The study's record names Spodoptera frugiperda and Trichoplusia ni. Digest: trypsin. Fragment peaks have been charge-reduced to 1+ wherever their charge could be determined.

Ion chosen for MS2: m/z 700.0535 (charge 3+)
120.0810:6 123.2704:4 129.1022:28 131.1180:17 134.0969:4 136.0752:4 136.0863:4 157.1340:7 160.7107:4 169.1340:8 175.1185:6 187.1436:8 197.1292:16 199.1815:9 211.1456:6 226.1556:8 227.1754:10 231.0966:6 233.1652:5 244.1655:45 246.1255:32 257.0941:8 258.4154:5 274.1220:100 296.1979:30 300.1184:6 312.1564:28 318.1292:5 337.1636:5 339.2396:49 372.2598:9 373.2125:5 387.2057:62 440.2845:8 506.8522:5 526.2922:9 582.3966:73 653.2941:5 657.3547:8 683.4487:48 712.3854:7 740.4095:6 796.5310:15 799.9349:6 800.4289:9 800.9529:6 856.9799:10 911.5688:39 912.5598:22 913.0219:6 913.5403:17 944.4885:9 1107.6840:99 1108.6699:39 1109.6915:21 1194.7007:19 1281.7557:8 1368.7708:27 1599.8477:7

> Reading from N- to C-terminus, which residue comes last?
That is lysine (K).

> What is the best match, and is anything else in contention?
IC(+57.02)LLTESSSPVDITPLKPK, probability 99%

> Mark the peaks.
b2 274.12; y10 1107.68; y5 582.40; b3 387.21; internal PLK 339.24; y6 683.45; y2 244.17; y8 911.57; a2 246.13; internal PVD 312.16; y1-H2O 129.10; y13 1368.77; y11 1194.70; internal PV 197.13; y7 796.53; internal LL 227.18; y3 372.26; internal LL-CO 199.18; internal PV-CO 169.13; internal TPLK 440.28; y12 1281.76; y2-H2O 226.16; y17++ 913.02; internal TE 231.10; internal TES-H2O 300.12; internal PL 211.15; y15++ 799.93; y14-H2O++ 740.41; internal TES 318.13

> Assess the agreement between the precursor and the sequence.
Since the calculated m/z is 700.0537, the error works out to -0.2 ppm.

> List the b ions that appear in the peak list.
b2 and b3.

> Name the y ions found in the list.
y2, y3, y5, y6, y7, y8, y10, y11, y12, y13, y15 and y17.